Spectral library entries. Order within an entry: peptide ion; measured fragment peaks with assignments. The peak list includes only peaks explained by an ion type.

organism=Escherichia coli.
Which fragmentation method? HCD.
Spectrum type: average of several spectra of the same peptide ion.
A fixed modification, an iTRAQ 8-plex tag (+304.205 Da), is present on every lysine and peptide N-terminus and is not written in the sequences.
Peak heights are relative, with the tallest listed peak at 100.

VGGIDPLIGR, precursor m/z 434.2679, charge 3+
158.094 16 y(1)-NH3
175.120 34 y(1)
215.117 13 y(2)-NH3
228.136 9 int. GGI
232.141 26 y(2)
278.187 13 y(5)^2+
305.211 34 tag ion
328.200 10 y(3)-NH3
345.227 48 y(3)
376.283 8 a(1)
392.243 4 y(7)^2+
404.280 39 b(1)
458.312 32 y(4)
461.302 19 b(2)
518.325 63 b(3)
538.345 7 y(5)-NH3
555.365 100 y(5)
670.391 10 y(6)
746.436 8 b(5)
Match confidence: high

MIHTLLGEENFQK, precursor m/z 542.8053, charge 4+
101.072 19 imm. Q
102.056 30 imm. E
104.054 18 imm. M
110.072 46 imm. H
187.073 12 int. GE
234.125 14 int. NF-CO
262.121 12 int. NF
305.212 21 tag ion
343.702 36 b(3)^2+
385.221 44 b(4)-H2O^2+
394.227 76 b(4)^2+
436.254 28 b(1)
441.764 26 b(5)-H2O^2+
450.769 30 b(5)^2+
451.320 100 y(1)
507.314 14 b(6)^2+
535.823 18 b(7)^2+
549.338 30 b(2)
562.352 28 y(2)-NH3
579.380 14 y(2)
600.344 17 b(8)^2+
664.866 10 b(9)^2+
686.400 11 b(3)
Match confidence: high